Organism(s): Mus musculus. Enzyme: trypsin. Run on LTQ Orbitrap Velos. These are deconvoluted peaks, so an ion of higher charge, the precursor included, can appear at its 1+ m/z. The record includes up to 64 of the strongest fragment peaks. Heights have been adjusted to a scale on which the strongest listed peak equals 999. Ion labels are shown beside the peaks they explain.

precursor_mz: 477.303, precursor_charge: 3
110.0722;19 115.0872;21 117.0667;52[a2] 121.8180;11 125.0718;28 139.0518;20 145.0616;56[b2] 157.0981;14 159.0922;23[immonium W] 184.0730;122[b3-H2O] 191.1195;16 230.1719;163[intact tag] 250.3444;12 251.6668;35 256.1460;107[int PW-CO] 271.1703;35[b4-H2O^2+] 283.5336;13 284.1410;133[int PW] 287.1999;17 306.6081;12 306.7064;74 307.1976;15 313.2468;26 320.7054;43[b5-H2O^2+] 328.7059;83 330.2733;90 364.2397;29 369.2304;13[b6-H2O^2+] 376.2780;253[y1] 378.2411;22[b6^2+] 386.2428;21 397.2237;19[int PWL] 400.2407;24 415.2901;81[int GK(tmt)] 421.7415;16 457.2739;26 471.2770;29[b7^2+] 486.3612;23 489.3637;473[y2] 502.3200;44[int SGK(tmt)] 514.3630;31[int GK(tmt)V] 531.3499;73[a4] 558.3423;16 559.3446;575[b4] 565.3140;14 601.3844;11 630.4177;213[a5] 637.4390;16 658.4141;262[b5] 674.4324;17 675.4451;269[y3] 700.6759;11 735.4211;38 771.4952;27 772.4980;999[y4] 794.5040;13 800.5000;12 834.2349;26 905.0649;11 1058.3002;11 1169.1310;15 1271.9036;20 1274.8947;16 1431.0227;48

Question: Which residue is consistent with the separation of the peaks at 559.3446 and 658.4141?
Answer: The residue matching the gap of 99.0695 is valine (V), residue mass 99.0684.

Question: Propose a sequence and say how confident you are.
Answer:
  GSGK(tmt)VPWLK(tmt) | 0.99

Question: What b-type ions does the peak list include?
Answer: b2, b4, b5, b6 and b7.

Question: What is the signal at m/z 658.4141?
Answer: At m/z 658.4141: b5, corresponding to the first 5 residues (GSGKV), charge 1+.

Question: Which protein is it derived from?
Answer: Isoform 4 of Myelin basic protein (Mbp, P04370-4), residues 54 to 62.